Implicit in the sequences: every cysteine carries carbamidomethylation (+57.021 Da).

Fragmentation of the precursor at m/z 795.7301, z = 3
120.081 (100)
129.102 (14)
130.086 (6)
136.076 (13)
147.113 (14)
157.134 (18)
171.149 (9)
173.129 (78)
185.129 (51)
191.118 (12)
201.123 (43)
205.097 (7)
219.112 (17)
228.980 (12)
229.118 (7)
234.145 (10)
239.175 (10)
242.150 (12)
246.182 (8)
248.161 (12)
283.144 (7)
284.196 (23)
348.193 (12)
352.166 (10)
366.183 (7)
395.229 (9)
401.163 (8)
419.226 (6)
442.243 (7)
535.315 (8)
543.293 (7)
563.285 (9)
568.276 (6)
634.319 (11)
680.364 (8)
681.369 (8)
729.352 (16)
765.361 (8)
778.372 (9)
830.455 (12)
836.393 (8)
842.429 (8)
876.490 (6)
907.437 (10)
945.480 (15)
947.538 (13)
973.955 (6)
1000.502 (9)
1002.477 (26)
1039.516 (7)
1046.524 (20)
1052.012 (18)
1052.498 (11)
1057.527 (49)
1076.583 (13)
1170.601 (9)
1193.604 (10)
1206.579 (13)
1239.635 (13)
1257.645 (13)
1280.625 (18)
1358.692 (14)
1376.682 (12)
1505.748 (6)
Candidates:
* TVFAFAQDFTSIGGTLGETHASK, 99%
Chemical formula: C107H161N27O35
Monoisotopic mass: 2384.1648 Da
Precursor mass error: +1.5 ppm
Explained intensity: 49%
Bonds covered: 15 of 22
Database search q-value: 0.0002
Neutral mass: 2384.168 Da
Order taken from the database: T1-V2, F5-D8, G14-T15, G17-E18, H20-A21
Peak annotations: immonium F 120.081, y1-H2O 129.102, y1-NH3 130.086, y1 147.113, a2 173.129, FA-CO internal 191.118, b2 201.123, FA internal 219.112, y2 234.145, b3 348.193, FAF internal 366.183, b4 419.226, y4 442.243, y5 543.293, y7 729.352, y8 842.429, y10 1000.502, y11-H2O 1039.516, y11 1057.527, y12 1170.601, y13-H2O 1239.635, y13 1257.645, y14 1358.692, y15 1505.748
Further peaks fit a co-eluting peptide: IAVVGSGTMGHGIAEVAAMAGMEVK, 3+, precursor 796.07. Ions: b2 185.129, y2 246.182, b3 284.196, y5 563.285, y6 634.319, y7 765.361, y9 907.437, y12 1206.579, y14 1376.682

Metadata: The sample: organism: Metallosphaera javensis; material: whole cells; treatment: none (host monoculture). The digest was prepared with trypsin. Instrument used: Orbitrap Exploris 480. Fragmentation used: HCD.